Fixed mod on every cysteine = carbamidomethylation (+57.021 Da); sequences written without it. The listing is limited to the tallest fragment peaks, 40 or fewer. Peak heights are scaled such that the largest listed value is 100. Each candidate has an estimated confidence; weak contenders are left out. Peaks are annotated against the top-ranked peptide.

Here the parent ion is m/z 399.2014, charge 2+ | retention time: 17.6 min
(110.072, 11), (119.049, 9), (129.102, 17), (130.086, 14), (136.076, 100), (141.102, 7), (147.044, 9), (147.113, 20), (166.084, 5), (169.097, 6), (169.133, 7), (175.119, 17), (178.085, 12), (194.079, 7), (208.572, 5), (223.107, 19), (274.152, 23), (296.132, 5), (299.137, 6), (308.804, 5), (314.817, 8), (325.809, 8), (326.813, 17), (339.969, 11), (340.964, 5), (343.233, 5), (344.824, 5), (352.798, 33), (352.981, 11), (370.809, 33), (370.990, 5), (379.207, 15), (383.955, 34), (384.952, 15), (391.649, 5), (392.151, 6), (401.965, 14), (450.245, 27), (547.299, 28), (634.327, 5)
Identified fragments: 136.08 (immonium Y) | 175.12 (y1) | 223.11 (a2) | 274.15 (y5(2+)) | 379.21 (y3) | 450.25 (y4) | 547.30 (y5) | 634.33 (y6)
Plausible peptides:
1. YSPAGFR (0.99)
Calculated mass: 796.3868 Da; Precursor mass error: +1.8 ppm; Matched intensity: 39%; Backbone bonds with an ion: 5 of 6; Order not shown by the fragments: G5-F6

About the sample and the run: Protease: trypsin. The instrument in this experiment was Q Exactive; ions were fragmented by HCD.